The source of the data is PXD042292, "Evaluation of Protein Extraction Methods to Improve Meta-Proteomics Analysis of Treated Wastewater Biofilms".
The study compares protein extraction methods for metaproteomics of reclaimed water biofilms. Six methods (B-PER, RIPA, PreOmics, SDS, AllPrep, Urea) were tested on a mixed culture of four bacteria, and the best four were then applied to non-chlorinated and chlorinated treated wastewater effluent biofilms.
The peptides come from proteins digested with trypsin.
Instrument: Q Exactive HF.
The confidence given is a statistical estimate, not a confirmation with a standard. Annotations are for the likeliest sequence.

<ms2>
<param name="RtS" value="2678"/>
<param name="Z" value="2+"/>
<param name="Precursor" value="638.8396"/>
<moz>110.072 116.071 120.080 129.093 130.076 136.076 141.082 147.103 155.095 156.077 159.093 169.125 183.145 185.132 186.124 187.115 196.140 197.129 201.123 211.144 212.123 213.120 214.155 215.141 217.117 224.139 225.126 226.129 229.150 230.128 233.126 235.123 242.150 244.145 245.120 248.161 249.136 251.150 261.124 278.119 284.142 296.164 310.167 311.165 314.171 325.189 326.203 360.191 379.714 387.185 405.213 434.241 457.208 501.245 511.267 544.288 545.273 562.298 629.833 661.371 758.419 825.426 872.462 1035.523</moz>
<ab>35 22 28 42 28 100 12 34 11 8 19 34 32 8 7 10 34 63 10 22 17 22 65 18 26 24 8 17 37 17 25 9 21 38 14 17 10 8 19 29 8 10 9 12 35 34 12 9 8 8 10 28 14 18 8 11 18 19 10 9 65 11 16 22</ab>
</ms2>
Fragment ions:
136.076: imm. Y
159.093: imm. W
214.155: a2
224.139: b2-H2O
225.126: b2-NH3
242.150: b2
248.161: y2
325.189: int. PVQ
379.714: y6²⁺
405.213: b3
434.241: y3
501.245: b4-H2O
511.267: int. PVQW
544.288: y4-H2O
545.273: y4-NH3
562.298: y4
629.833: parent-H2O²⁺
661.371: y5
758.419: y6
825.426: b7-H2O
872.462: y7
1035.523: y8
Sequences that fit:
1. QLYNPVQWTK [0.99]
Chemical formula: C60H89N15O16
Error: +2.7 ppm
Explained intensity: 38%
Cleavages seen: 7 of 9
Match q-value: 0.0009
Protein's organism: Escherichia coli
Observed mass: 1275.665 Da
Order not fixed by the main ion series: Q1-L2, T9-K10